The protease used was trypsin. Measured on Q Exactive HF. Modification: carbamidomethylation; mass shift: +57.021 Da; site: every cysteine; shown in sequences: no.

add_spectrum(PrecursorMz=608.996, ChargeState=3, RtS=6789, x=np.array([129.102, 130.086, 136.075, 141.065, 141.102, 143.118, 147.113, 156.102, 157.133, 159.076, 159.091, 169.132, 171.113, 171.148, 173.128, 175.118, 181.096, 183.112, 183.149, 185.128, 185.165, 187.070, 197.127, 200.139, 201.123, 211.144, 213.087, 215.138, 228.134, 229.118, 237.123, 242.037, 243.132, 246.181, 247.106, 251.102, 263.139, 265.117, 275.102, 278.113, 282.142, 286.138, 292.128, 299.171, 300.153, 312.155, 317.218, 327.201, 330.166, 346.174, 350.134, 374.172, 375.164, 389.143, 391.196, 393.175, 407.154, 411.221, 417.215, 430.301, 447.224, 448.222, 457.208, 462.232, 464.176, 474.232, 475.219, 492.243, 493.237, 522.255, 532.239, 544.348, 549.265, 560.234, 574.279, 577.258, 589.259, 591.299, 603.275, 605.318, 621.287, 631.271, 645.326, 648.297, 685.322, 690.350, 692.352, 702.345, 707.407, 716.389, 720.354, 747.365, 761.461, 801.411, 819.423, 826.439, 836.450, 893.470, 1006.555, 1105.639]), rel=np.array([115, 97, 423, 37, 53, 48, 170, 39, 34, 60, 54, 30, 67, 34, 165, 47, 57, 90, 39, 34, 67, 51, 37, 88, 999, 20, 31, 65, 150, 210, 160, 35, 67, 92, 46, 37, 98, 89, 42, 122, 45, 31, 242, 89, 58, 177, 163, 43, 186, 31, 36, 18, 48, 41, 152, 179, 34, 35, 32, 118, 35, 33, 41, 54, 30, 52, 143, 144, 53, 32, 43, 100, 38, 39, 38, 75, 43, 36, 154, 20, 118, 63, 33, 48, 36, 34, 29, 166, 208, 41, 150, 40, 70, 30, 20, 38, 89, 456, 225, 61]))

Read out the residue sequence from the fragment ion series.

The precursor ion at m/z 608.996 carries charge 3+, so its neutral mass is 1823.966 Da.

y series, read from the C-terminus, beginning at water plus a proton (19.018):
y1 147.113: +128.095 = K
y2 246.181: +99.068 = V
y3 317.218: +71.037 = A
y4 430.301: +113.083 = L/I
y5 544.348: +114.047 = N
y6 707.407: +163.059 = Y
y7 836.450: +129.043 = E
y8 893.470: +57.020 = G
y9 1006.555: +113.085 = L/I
From the last y ion to the intact peptide (MH+): 818.42 = residues not identified by this step

From a start of one proton (1.007), the b ions read from the N-terminal end:
b2 229.118: +228.111 = a gap that may be D + L/I, or E + V, or M + P (this step gives no order)
b3 330.166: +101.048 = T
b5 621.287: +291.121 = a gap that may be Q + Y (this step gives no order)
b6 720.354: +99.067 = V
b7 819.423: +99.069 = V

Reading, N- to C-terminus: [gap 228.111]T[gap 291.121]VVLGEYNLAVK (unresolved stretches are given as masses). Read L as L or I.

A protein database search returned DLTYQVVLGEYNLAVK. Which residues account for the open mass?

228.111: DL, 228.111 by calculation
291.121: YQ, 291.122 by calculation
Calculated mass 1823.967 Da; observed 1823.966 Da.

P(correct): 0.99
Assignments: 129.102 = y1-H2O, 130.086 = y1-NH3, 136.075 = immonium Y, 143.118 = int. LG-CO, 147.113 = y1, 157.133 = int. LA-CO, 159.076 = int. GE-CO, 171.113 = int. LG, 185.128 = int. LA, 187.070 = int. GE, 197.127 = int. LT-H2O, 200.139 = int. QV-CO, 201.123 = a2, 215.138 = int. LT, 228.134 = int. QV, 229.118 = b2, 237.123 = int. TY-CO, 246.181 = y2, 247.106 = int. TY-H2O, 265.117 = int. TY, 278.113 = int. YN, 282.142 = int. LGE-H2O, 292.128 = int. YQ, 299.171 = int. NLA, 300.153 = int. LGE, 312.155 = b3-H2O, 317.218 = y3, 327.201 = int. QVV, 330.166 = b3, 350.134 = int. GEY, 375.164 = int. TYQ-H2O, 389.143 = int. EYN-H2O, 391.196 = int. YQV, 393.175 = int. TYQ, 407.154 = int. EYN, 430.301 = y4, 462.232 = int. YNLA, 464.176 = int. GEYN, 475.219 = b4-H2O, 492.243 = int. TYQV, 544.348 = y5, 603.275 = b5-H2O, 621.287 = b5, 702.345 = b6-H2O, 707.407 = y6, 720.354 = b6, 801.411 = b7-H2O, 819.423 = b7, 836.450 = y7, 893.470 = y8, 1006.555 = y9